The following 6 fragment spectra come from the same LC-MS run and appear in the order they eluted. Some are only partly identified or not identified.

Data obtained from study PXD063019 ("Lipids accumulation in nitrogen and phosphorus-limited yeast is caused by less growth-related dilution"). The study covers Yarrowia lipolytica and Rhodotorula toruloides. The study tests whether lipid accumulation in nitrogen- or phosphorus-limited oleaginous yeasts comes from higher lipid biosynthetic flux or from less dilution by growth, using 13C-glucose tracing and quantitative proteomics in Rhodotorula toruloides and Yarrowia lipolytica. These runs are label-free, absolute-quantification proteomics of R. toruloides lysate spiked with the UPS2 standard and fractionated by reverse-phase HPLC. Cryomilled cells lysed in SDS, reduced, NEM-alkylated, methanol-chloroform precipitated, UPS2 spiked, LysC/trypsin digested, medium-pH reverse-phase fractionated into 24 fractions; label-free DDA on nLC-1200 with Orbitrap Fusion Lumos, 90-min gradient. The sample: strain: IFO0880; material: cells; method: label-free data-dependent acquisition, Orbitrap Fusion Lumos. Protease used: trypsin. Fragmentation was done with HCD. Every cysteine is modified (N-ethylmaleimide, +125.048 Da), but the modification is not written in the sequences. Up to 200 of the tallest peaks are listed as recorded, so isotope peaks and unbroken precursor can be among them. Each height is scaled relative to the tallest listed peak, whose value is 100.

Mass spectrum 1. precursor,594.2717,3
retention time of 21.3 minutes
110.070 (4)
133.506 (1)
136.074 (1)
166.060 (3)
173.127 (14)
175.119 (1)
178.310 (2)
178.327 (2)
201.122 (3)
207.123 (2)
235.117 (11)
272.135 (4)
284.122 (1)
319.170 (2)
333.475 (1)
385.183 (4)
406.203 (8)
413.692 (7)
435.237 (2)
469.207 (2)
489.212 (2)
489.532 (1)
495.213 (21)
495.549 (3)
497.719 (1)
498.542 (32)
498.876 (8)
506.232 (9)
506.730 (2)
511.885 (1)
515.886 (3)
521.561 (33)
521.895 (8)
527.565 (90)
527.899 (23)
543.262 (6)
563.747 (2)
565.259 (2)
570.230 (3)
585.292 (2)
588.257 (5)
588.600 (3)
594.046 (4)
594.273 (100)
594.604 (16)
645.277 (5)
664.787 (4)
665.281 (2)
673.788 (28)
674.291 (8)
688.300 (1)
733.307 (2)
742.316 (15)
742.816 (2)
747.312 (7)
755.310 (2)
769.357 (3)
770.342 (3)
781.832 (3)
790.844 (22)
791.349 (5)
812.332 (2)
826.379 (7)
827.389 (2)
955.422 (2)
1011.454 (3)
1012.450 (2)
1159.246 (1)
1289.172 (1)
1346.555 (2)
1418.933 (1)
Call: SLPHGYDGQGPEHSSGR [99%]
Elemental formula: C74H109N25O27 | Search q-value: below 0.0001 | Measured neutral mass: 1779.793 Da
Peak annotations: 175.119 is y1 +R | 319.170 is y3 +SG | 406.203 is y4 +S | 543.262 is y5 +H | 272.135 is y5(2+) | 769.357 is y7 +PE | 385.183 is y7(2+) | 826.379 is y8 +G | 413.692 is y8(2+) | 1011.454 is y10 +GQ | 506.232 is y10(2+) | 563.747 is y11(2+) +D | 645.277 is y12(2+) +Y | 1346.555 is y13 +G | 673.788 is y13(2+) | 742.316 is y14(2+) +H | 495.213 is y14(3+) | 790.844 is y15(2+) +P | 527.565 is y15(3+) | 565.259 is y16(3+) +L | 201.122 is b2 +SL | 435.237 is b4 +PH | 770.342 is b7 +GYD | 955.422 is b9 +GQ | 688.300 is b13(2+) | 664.787 is y13-H2O(2+) | 733.307 is y14-H2O(2+) | 781.832 is y15-H2O(2+) | 469.207 is b9-H2O(2+) | 497.719 is b10-H2O(2+) | 173.127 is a2 | 588.600 is p-NH3(3+) | 594.273 is p(3+) | 207.123 is PH-CO internal | 235.117 is PH internal | 284.122 is GPE internal | 570.230 is PHGYD internal | 110.070 is imm. H | 136.074 is imm. Y | 495.549 is y14(3+) M+1 | 506.730 is y10(2+) M+1 | 527.899 is y15(3+) M+1 | 594.604 is p(3+) M+1 | 674.291 is y13(2+) M+1 | 742.816 is y14(2+) M+1 | 791.349 is y15(2+) M+1 | 827.389 is y8 M+1 | 1012.450 is y10 M+1

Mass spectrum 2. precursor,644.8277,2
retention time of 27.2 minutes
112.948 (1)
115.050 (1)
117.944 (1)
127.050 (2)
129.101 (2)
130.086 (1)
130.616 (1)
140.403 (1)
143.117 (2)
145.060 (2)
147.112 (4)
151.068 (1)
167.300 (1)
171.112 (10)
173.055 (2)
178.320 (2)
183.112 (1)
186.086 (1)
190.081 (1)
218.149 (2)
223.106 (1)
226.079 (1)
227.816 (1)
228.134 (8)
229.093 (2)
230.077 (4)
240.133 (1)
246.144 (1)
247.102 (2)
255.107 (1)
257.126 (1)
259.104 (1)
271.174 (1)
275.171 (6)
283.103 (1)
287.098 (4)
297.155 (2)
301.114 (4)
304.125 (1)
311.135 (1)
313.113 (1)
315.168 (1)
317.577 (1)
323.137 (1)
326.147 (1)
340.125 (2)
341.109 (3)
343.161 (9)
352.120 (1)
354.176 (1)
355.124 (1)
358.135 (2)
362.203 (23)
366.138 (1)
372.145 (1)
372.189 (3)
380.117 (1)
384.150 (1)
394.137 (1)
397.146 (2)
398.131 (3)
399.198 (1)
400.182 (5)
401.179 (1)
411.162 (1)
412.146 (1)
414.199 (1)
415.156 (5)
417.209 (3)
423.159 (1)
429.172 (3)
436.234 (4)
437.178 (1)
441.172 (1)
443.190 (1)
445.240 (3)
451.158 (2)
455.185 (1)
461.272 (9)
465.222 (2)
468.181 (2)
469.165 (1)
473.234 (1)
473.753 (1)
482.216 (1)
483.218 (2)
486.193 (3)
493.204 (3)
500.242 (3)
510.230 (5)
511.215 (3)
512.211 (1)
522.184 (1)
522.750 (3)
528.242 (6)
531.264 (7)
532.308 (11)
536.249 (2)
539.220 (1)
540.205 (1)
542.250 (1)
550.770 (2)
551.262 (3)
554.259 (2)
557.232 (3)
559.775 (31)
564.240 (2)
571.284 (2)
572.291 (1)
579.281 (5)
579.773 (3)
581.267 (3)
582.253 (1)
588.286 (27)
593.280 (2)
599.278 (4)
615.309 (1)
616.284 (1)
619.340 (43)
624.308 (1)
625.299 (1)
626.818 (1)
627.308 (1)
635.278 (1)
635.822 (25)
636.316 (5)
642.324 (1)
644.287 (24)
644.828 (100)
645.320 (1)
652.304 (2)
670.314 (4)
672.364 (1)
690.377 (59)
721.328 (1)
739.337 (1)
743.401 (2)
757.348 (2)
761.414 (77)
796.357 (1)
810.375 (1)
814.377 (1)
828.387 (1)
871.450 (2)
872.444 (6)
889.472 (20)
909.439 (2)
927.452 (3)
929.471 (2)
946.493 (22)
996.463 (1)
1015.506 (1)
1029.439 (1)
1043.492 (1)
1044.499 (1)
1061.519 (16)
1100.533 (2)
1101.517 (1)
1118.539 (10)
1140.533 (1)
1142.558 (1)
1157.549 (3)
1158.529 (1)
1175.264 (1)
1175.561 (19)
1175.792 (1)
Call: LGGN[+0.9840]GQAASAVSGAK [99%]
Elemental formula: C52H89N17O21 | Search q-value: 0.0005 | Taxon: Rhodotorula toruloides | Measured neutral mass: 1287.641 Da
Peak annotations: 147.112 is y1 +K | 218.149 is y2 +A | 275.171 is y3 +G | 362.203 is y4 +S | 461.272 is y5 +V | 532.308 is y6 +A | 619.340 is y7 +S | 690.377 is y8 +A | 761.414 is y9 +A | 889.472 is y10 +Q | 445.240 is y10(2+) | 946.493 is y11 +G | 473.753 is y11(2+) | 1061.519 is y12 +N[+0.9840] | 531.264 is y12(2+) | 1118.539 is y13 +G | 559.775 is y13(2+) | 1175.561 is y14 +G | 588.286 is y14(2+) | 171.112 is b2 +LG | 228.134 is b3 +G | 343.161 is b4 +N[+0.9840] | 400.182 is b5 +G | 528.242 is b6 +Q | 599.278 is b7 +A | 670.314 is b8 +A | 757.348 is b9 +S | 828.387 is b10 +A | 927.452 is b11 +V | 129.101 is y1-H2O | 130.086 is y1-NH3 | 672.364 is y8-H2O | 743.401 is y9-H2O | 872.444 is y10-NH3 | 436.234 is y10-H2O(2+) | 929.471 is y11-NH3 | 1044.499 is y12-NH3 | 522.750 is y12-NH3(2+) | 1100.533 is y13-H2O | 1101.517 is y13-NH3 | 550.770 is y13-H2O(2+) | 551.262 is y13-NH3(2+) | 1157.549 is y14-H2O | 1158.529 is y14-NH3 | 579.281 is y14-H2O(2+) | 579.773 is y14-NH3(2+) | 510.230 is b6-H2O | 511.215 is b6-NH3 | 581.267 is b7-H2O | 582.253 is b7-NH3 | 652.304 is b8-H2O | 739.337 is b9-H2O | 810.375 is b10-H2O | 909.439 is b11-H2O | 143.117 is a2 | 315.168 is a4 | 372.189 is a5 | 500.242 is a6 | 571.284 is a7 | 642.324 is a8 | 635.822 is p-H2O(2+) | 636.316 is p-NH3(2+) | 644.828 is p(2+) | 115.050 is GG internal | 127.050 is SG-H2O internal | 145.060 is SG internal | 173.055 is GN[+0.9840] internal | 186.086 is GQ internal | 230.077 is GGN[+0.9840] internal | 257.126 is GQA internal | 287.098 is GGN[+0.9840]G internal | 301.114 is N[+0.9840]GQ internal | 358.135 is GN[+0.9840]GQ internal | 572.291 is a7 M+1

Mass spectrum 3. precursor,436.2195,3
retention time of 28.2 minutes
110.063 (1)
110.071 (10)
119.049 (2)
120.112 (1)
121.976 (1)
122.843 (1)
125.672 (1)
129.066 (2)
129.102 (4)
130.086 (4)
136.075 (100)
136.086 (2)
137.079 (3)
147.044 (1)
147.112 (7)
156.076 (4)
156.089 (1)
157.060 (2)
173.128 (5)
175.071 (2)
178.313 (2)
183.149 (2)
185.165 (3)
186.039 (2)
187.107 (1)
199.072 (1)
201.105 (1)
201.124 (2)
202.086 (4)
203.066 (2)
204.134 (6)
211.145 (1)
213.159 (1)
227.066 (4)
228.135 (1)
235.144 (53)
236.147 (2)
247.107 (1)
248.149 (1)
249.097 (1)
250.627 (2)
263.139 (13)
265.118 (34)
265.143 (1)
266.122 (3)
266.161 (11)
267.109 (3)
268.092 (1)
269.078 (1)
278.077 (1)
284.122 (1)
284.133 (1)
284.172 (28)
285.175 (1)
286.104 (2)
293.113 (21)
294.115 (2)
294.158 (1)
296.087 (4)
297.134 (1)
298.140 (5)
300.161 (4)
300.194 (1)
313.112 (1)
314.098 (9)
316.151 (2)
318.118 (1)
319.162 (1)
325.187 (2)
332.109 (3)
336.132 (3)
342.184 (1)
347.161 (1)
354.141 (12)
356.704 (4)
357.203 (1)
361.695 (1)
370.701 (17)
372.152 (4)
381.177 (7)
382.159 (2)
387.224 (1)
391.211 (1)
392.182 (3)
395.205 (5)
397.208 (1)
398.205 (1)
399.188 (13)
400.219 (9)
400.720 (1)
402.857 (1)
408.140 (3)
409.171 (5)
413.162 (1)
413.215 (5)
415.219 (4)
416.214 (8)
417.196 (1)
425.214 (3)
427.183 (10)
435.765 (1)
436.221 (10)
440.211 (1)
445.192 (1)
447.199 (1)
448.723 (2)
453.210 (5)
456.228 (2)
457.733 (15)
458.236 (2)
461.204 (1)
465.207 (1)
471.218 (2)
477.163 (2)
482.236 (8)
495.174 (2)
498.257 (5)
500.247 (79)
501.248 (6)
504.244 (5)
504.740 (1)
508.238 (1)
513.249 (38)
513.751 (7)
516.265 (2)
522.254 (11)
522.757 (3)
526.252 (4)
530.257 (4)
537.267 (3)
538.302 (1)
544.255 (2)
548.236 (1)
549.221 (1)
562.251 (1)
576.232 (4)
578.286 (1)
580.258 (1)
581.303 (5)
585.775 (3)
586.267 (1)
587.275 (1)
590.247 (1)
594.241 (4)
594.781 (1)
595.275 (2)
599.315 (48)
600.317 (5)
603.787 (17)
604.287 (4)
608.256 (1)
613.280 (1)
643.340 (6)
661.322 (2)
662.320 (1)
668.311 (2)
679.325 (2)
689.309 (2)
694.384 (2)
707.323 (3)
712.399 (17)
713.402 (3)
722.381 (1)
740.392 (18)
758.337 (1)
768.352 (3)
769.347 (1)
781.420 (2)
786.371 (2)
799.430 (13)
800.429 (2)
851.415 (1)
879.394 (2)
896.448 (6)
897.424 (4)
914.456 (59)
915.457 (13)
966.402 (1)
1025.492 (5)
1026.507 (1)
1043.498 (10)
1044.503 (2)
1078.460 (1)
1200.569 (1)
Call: VYEN[+0.9840]SLVSEHK selected as M+1 [90%]
Elemental formula: C57H88N14O21 | Measured neutral mass: 1305.637 Da (M+1 peak)
Peak annotations: 147.112 is y1 +K | 284.172 is y2 +H | 413.215 is y3 +E | 500.247 is y4 +S | 250.627 is y4(2+) | 599.315 is y5 +V | 300.161 is y5(2+) | 712.399 is y6 +L | 356.704 is y6(2+) | 799.430 is y7 +S | 400.219 is y7(2+) | 914.456 is y8 +N[+0.9840] | 457.733 is y8(2+) | 1043.498 is y9 +E | 522.254 is y9(2+) | 603.787 is y10(2+) +Y | 402.857 is y10(3+) | 263.139 is b2 +VY | 392.182 is b3 +E | 594.241 is b5 +N[+0.9840]S | 707.323 is b6 +L | 129.102 is y1-H2O | 130.086 is y1-NH3 | 266.161 is y2-H2O | 395.205 is y3-H2O | 482.236 is y4-H2O | 581.303 is y5-H2O | 694.384 is y6-H2O | 781.420 is y7-H2O | 391.211 is y7-H2O(2+) | 896.448 is y8-H2O | 897.424 is y8-NH3 | 448.723 is y8-H2O(2+) | 1025.492 is y9-H2O | 513.249 is y9-H2O(2+) | 594.781 is y10-H2O(2+) | 595.275 is y10-NH3(2+) | 576.232 is b5-H2O | 689.309 is b6-H2O | 235.144 is a2 | 679.325 is a6 | 173.128 is SL-CO internal | 175.071 is N[+0.9840]S-CO internal | 185.165 is LV-CO internal | 187.107 is VS internal | 201.124 is SL internal | 203.066 is N[+0.9840]S internal | 213.159 is LV internal | 249.097 is EH-H2O internal | 265.118 is YE-CO internal | 267.109 is EH internal | 293.113 is YE internal | 298.140 is N[+0.9840]SL-H2O internal | 300.194 is SLV internal | 314.098 is EN[+0.9840]S-H2O internal | 316.151 is N[+0.9840]SL internal | 332.109 is EN[+0.9840]S internal | 336.132 is SEH-H2O internal | 354.141 is SEH internal | 387.224 is SLVS internal | 408.140 is YEN[+0.9840] internal | 415.219 is N[+0.9840]SLV internal | 445.192 is EN[+0.9840]SL internal | 453.210 is VSEH internal | 495.174 is YEN[+0.9840]S internal | 110.071 is imm. H | 136.075 is imm. Y | 137.079 is imm. Y M+1 | 236.147 is a2 M+1 | 266.122 is YE-CO internal M+1 | 285.175 is y2 M+1 | 294.115 is YE internal M+1 | 357.203 is y6(2+) M+1 | 400.720 is y7(2+) M+1 | 458.236 is y8(2+) M+1 | 501.248 is y4 M+1 | 513.751 is y9-H2O(2+) M+1 | 522.757 is y9(2+) M+1 | 600.317 is y5 M+1 | 604.287 is y10(2+) M+1 | 713.402 is y6 M+1 | 800.429 is y7 M+1 | 915.457 is y8 M+1 | 1044.503 is y9 M+1

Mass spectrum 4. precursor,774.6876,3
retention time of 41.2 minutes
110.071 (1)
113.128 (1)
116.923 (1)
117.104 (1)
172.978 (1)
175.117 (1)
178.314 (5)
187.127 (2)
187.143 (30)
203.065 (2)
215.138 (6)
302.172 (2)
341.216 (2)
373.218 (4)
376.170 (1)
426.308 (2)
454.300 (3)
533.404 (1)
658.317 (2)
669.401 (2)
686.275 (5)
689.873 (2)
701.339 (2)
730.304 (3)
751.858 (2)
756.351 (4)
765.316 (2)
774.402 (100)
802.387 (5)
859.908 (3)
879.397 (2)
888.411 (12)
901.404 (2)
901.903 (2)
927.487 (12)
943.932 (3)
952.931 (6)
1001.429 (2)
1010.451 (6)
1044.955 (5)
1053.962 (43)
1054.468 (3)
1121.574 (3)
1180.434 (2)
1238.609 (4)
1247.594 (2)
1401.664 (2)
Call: TISDEGDTTYSSHPSLAADTPR selected as M+1 [99%]
Elemental formula: C96H149N27O40 | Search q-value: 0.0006 | Taxon: Rhodotorula toruloides | Measured neutral mass: 2321.041 Da (M+1 peak)
Peak annotations: 175.117 is y1 +R | 373.218 is y3 +TP | 927.487 is y9 | 1238.609 is y12 +SSH | 1401.664 is y13 +Y | 701.339 is y13(2+) | 751.858 is y14(2+) +T | 802.387 is y15(2+) +T | 859.908 is y16(2+) +D | 888.411 is y17(2+) +G | 952.931 is y18(2+) +E | 1010.451 is y19(2+) +D | 1053.962 is y20(2+) +S | 215.138 is b2 +TI | 302.172 is b3 +S | 943.932 is y18-H2O(2+) | 1044.955 is y20-H2O(2+) | 187.143 is a2 | 203.065 is SD internal | 110.071 is imm. H | 1054.468 is y20(2+) M+1

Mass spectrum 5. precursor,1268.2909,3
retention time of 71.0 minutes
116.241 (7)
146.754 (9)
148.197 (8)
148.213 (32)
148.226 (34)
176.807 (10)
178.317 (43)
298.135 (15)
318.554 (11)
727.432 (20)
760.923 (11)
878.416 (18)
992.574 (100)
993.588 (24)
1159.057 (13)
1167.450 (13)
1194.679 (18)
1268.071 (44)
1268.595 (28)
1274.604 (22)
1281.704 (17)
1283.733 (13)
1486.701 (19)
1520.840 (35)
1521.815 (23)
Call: AYSVDWRPEGLPDPNAPAESEPAASTTPPAPLATPTK selected as M+1 [60%]
Measured neutral mass: 3801.851 Da (M+1 peak)
Peak annotations: 727.432 is y7 | 992.574 is y10 +PPA | 1194.679 is y12 +TT | 1281.704 is y13 +S | 1520.840 is y16 +PAA | 760.923 is y16(2+) | 878.416 is b7 | 1274.604 is b11 | 1486.701 is b13 +PD

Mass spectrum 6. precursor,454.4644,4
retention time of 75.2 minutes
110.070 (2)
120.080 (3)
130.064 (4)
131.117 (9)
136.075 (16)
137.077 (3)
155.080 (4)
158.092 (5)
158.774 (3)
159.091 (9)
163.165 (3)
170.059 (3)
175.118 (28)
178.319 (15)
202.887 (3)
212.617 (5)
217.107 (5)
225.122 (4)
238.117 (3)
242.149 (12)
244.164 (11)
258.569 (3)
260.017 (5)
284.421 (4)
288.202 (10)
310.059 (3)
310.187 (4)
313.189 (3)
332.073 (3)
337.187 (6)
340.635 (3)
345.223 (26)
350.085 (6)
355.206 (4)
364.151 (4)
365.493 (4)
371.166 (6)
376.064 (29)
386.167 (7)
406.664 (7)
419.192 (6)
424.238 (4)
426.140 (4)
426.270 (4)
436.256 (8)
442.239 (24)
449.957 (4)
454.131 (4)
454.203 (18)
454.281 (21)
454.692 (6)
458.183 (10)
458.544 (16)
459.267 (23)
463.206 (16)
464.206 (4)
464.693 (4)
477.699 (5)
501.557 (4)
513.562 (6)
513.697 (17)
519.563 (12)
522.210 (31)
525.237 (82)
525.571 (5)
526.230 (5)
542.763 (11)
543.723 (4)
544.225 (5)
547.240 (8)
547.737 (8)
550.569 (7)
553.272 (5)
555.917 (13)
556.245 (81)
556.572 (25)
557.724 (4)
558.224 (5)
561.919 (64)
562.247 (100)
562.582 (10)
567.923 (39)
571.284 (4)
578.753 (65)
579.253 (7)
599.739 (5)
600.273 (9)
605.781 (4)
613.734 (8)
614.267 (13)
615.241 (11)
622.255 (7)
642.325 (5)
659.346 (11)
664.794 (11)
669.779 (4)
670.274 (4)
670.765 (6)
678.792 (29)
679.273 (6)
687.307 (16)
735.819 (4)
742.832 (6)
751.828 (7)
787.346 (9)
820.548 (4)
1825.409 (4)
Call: IQAEYVWIDAENGLR, carrying a calcium ion in place of two protons (+37.947 Da) at an undetermined site [90%]
Taxon: Rhodotorula toruloides | Measured neutral mass: 1813.828 Da
Peak annotations: 175.118 is y1 +R | 288.202 is y2 +L | 345.223 is y3 +G | 459.267 is y4 +N | 659.346 is y6 +AE | 406.664 is y7(2+) +D[+37.9469] | 463.206 is y8(2+) +I | 556.245 is y9(2+) +W | 605.781 is y10(2+) +V | 687.307 is y11(2+) +Y | 751.828 is y12(2+) +E | 787.346 is y13(2+) +A | 242.149 is b2 +IQ | 313.189 is b3 +A | 158.092 is y1-NH3 | 442.239 is y4-NH3 | 571.284 is y5-NH3 | 642.325 is y6-NH3 | 547.240 is y9-H2O(2+) | 678.792 is y11-NH3(2+) | 742.832 is y12-H2O(2+) | 225.122 is b2-NH3 | 449.957 is p-H2O(4+) | 364.151 is AEY internal | 136.075 is imm. Y | 159.091 is imm. W | 137.077 is imm. Y M+1 | 547.737 is y9-H2O(2+) M+1